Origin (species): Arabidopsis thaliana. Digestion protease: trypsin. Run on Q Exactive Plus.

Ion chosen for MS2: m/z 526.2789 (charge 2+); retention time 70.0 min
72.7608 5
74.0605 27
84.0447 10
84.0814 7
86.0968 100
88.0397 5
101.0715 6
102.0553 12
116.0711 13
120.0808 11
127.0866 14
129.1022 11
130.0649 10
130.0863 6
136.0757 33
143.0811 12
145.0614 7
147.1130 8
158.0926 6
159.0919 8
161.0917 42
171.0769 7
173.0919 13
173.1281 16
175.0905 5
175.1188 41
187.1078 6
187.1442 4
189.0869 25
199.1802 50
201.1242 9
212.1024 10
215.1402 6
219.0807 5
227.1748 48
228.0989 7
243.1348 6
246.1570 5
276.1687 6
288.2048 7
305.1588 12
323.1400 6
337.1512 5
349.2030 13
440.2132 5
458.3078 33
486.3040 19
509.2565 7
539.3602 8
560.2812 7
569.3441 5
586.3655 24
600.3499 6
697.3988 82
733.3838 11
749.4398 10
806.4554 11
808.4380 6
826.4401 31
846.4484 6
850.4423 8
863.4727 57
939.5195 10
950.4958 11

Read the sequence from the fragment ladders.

Precursor: m/z 526.2789; charge: 2+; neutral mass: 1050.543 Da.

y ladder from the C-terminus, baseline water + proton = 19.018:
y1 175.1188: +156.1010 = R
y2 288.2048: +113.0860 = L/I
y4 458.3078: +170.1030 = possibly A + V, or G + L/I
y5 586.3655: +128.0577 = Q
y6 749.4398: +163.0743 = Y
y7 806.4554: +57.0156 = G
y8 863.4727: +57.0173 = G
y9 950.4958: +87.0231 = S
Interval from the last y ion to the full peptide (MH+): 101.05 = T

These singly charged ions give only part of the sequence: TSGGYQ{170.1030}LR. L = Leu or Ile.

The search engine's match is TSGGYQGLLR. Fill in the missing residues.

Gap 170.1030 -> GL (170.106)
Whole peptide: calculated 1050.546 Da, measured 1050.543.

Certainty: 99%
Annotation:
- L/I immonium, 86.10
- y8, 863.47
- a2, 161.09
- y1, 175.12
- Y immonium, 136.08
- y4, 458.31
- a1, 74.06
- b2, 189.09
- y5, 586.37
- y7, 806.46
- y9, 950.50
- Q-NH3 immonium, 84.04
- y6, 749.44
- b3-H2O, 228.10
- y2, 288.20
- b2-H2O, 171.08
- internal-SG, 145.06
- Q immonium, 101.07
- y8-NH3, 846.45
- y1-NH3, 158.09
- y5-NH3, 569.34
Another precursor seems to contribute: ILEPNPITR, 2+, precursor 526.81. Ions: b2 227.17, y2 276.17, y4 486.30, y5 600.35, y6 697.40, y7 826.44, y8 939.52